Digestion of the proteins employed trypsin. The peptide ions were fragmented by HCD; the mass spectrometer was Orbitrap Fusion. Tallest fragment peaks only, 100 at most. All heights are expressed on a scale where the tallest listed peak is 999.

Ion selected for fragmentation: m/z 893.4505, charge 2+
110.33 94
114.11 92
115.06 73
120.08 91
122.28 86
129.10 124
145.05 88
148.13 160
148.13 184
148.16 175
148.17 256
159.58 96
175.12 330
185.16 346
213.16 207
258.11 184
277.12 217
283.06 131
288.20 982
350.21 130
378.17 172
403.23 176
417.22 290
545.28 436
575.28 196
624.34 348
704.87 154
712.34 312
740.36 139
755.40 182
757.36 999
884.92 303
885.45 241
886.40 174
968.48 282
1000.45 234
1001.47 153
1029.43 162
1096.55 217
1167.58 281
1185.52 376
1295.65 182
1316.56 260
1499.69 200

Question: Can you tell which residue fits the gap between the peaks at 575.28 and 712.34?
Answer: The distance between the peaks is 137.06, which fits the residue mass of histidine (H), 137.06.

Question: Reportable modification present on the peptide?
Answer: Negative.

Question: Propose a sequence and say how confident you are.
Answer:
  FETLQAQAGKHGDDLR (prob. 99%)

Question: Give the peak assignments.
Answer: 175.12 y1 | 288.20 y2 | 403.23 y3 | 575.28 y5 | 712.34 y6 | 968.48 y9 | 1096.55 y10 | 1167.58 y11 | 1295.65 y12 | 704.87 y13^2 | 755.40 y14^2 | 277.12 b2 | 378.17 b3 | 884.92 p-NH3^2 | 120.08 imm F
Probable co-eluting peptide: LVAGEMGQNEPDQGGQR [z=2] - 213.16 b2 | 417.22 y4 | 545.28 y5 | 757.36 y7 | 886.40 y8 | 1185.52 y11 | 1316.56 y12